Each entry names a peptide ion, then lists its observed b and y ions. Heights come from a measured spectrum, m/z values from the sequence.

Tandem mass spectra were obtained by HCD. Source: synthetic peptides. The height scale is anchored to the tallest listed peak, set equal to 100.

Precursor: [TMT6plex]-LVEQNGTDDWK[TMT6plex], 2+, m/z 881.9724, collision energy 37
343.254 77 b1
376.276 42 y1
442.323 43 b2
562.355 100 y2
571.365 40 b3
677.382 27 y3
699.424 19 b4
792.409 8 y4
813.467 12 b5
870.488 5 b6
893.457 4 y5
950.478 12 y6
971.536 4 b7
1064.521 9 y7
1086.563 12 b8
1192.580 3 y8
1201.590 24 b9
1321.622 7 y9
1387.669 2 b10
1420.691 6 y10

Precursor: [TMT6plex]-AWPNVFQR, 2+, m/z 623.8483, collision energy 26
175.119 48 y1
301.207 66 b1
303.178 8 y2
450.246 10 y3
487.287 80 b2
698.382 21 b4
760.410 100 y6
797.451 50 b5
944.519 35 b6
946.489 68 y7
1072.578 34 b7

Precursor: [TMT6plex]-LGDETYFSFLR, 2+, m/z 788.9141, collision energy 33
175.119 71 y1
288.203 7 y2
343.254 48 b1
400.276 10 b2
435.271 6 y3
515.303 100 b3
522.303 9 y4
644.345 23 b4
669.372 7 y5
745.393 26 b5
832.435 7 y6
908.456 31 b6
933.483 18 y7
1055.525 14 b7
1062.526 53 y8
1142.557 18 b8
1177.552 4 y9
1234.574 30 y10
1289.625 11 b9
1402.709 12 b10

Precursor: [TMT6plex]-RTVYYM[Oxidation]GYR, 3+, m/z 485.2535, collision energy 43
175.119 100 y1
193.639 28 b1++
244.163 34 b2++
293.697 21 b3++
338.182 13 y2
375.229 50 b4++
386.271 4 b1
395.204 64 y3
456.761 54 b5++
487.319 5 b2
530.278 11 b6++
542.239 7 y4
558.789 4 b7++
586.387 11 b3
705.302 4 y5
749.451 14 b4
912.514 5 b5